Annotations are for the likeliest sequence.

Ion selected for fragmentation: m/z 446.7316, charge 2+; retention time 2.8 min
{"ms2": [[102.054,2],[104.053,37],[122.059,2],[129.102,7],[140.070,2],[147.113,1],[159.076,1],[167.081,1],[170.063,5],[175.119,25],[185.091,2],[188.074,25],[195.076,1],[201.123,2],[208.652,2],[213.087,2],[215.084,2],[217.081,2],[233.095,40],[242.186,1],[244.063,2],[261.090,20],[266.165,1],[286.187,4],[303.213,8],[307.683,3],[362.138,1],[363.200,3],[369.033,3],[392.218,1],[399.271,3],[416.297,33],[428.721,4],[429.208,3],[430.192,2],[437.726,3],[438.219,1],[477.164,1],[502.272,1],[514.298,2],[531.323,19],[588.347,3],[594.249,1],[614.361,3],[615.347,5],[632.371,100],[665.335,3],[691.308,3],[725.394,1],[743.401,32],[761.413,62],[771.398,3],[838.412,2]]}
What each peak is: 175.119: y1 | 303.213: y2 | 416.297: y3 | 531.323: y4 | 266.165: y4^2 | 632.371: y5 | 761.413: y6 | 261.090: b2 | 362.138: b3 | 477.164: b4 | 286.187: y2-NH3 | 399.271: y3-NH3 | 514.298: y4-NH3 | 614.361: y5-H2O | 615.347: y5-NH3 | 307.683: y5-H2O^2 | 743.401: y6-H2O | 233.095: a2 | 437.726: prec-H2O^2 | 438.219: prec-NH3^2 | 217.081: int TD | 242.186: int IK | 102.054: E immonium | 104.053: M immonium
Match: METDIKR
Estimated probability: 0.99
Chemical formula: C36H65N11O13S
Share of listed intensity explained: 82%
Bond coverage: 6 of 6
Order taken from the database: none

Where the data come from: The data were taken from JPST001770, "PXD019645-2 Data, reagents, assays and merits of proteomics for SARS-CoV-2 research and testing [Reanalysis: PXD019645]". The study provides deep-scale proteomes of cell lines used in SARS-CoV-2 research (Calu-3, Caco-2, ACE2-transfected A549 and Vero E6) and follows proteome changes in Vero E6 cells on viral infection. It also builds spectral libraries for DIA and PRM assays of SARS-CoV-2 proteins. Protease: trypsin. What were the spectra measured on? Orbitrap Fusion Lumos.